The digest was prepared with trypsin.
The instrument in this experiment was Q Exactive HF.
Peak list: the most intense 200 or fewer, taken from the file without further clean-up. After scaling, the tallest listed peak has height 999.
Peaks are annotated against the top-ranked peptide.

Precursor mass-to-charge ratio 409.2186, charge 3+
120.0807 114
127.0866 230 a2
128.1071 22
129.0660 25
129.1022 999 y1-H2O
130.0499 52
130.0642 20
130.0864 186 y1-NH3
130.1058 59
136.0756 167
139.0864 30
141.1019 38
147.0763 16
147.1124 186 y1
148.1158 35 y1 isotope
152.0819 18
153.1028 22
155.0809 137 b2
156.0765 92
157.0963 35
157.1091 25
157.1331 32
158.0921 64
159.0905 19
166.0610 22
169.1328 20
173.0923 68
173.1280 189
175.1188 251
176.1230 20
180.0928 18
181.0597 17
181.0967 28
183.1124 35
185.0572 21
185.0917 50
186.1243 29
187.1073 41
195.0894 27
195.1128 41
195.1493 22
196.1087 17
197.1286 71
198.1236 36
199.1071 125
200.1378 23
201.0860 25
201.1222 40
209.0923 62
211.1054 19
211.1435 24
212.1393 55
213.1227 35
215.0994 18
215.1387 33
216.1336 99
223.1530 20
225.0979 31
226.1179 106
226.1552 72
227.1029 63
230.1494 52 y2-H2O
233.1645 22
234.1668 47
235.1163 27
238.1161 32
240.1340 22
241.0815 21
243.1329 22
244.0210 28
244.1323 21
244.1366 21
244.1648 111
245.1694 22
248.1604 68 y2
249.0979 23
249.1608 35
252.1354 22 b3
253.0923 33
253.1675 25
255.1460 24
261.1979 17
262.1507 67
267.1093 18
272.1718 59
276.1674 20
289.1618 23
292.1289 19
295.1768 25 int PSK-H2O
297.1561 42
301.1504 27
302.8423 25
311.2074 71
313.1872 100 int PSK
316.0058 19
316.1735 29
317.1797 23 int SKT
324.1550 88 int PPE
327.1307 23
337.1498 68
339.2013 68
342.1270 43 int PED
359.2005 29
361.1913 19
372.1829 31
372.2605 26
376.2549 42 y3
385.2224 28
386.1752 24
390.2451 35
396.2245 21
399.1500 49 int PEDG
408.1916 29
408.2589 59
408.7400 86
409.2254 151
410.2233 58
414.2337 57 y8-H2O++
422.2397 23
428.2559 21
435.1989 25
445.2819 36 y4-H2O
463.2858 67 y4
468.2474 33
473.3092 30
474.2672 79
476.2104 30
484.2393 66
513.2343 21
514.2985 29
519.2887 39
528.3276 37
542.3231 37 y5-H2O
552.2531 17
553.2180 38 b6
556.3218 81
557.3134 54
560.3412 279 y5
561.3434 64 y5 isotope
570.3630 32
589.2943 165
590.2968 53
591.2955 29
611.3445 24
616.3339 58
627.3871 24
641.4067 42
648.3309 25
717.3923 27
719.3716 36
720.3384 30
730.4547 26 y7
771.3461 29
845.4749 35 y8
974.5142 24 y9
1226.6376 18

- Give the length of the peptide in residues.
  It contains 12 residues.

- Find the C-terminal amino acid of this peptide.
  Residue: lysine (K).

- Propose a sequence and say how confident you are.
  GPPEDGIPSKTK (prob. 99%)

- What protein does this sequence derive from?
  Uncharacterized protein (AnigIFM63604_006858, A0A3F3RKE2, Aspergillus niger), residues 228 to 239; it is shared, with other genes numbering 8.

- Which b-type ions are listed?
  b2, b3 and b6.